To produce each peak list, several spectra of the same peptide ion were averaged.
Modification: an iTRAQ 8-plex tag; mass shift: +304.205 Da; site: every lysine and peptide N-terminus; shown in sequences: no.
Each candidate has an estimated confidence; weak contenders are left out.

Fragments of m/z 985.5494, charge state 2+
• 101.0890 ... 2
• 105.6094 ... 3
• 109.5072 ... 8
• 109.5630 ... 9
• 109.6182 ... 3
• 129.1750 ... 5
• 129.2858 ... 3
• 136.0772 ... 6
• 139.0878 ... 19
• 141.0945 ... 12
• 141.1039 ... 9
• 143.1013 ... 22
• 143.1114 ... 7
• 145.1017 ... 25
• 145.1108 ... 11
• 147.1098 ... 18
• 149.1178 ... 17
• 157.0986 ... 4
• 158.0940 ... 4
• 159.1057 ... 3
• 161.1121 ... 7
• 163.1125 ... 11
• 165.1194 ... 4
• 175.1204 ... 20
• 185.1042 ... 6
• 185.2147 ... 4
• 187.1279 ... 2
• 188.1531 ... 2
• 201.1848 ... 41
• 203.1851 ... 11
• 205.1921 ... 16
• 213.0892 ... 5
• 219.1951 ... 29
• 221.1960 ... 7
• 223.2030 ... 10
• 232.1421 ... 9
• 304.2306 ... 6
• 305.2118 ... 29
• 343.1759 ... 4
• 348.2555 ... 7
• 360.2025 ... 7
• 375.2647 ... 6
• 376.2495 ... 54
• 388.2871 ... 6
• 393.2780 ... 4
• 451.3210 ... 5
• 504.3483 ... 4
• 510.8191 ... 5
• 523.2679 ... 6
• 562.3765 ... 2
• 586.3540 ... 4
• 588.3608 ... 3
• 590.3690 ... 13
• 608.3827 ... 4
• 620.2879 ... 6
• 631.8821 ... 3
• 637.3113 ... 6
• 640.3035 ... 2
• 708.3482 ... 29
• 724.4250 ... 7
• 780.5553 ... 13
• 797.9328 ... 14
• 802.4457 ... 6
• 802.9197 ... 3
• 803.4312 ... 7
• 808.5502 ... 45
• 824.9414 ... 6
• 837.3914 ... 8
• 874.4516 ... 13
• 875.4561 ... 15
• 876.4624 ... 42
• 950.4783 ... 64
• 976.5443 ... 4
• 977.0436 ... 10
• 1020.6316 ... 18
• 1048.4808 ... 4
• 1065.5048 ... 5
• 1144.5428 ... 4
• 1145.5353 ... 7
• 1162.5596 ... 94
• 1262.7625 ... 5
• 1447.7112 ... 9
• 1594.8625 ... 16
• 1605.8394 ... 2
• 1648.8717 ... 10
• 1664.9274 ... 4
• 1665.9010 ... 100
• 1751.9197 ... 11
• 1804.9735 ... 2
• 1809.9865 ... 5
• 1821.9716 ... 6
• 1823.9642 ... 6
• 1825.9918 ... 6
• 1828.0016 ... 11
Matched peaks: [(136.0772, "imm Y"), (158.0940, "y1-NH3"), (175.1204, "y1"), (213.0892, "internal-PD"), (232.1421, "y2"), (305.2118, "tag ion"), (343.1759, "y3-NH3"), (348.2555, "a1"), (360.2025, "y3"), (376.2495, "b1"), (523.2679, "y4"), (620.2879, "y5-NH3"), (631.8821, "b6++"), (637.3113, "y5"), (640.3035, "internal-PDIEAN"), (708.3482, "y6"), (724.4250, "b8++"), (780.5553, "a2"), (797.9328, "y11++"), (808.5502, "b2"), (837.3914, "y7"), (950.4783, "y8"), (976.5443, "precursor-H2O++"), (977.0436, "precursor-NH3++"), (1020.6316, "b4"), (1048.4808, "y9-NH3"), (1065.5048, "y9"), (1144.5428, "y10-H2O"), (1145.5353, "y10-NH3"), (1162.5596, "y10"), (1262.7625, "b6"), (1594.8625, "y11")]
Shortlist:
1. AKPDIEANYQGR - almost certain
Cleavages seen: 11 of 11 | From protein: Outer membrane protein Slp (slp, P37194)

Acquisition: Organism: Escherichia coli. Fragmentation | HCD.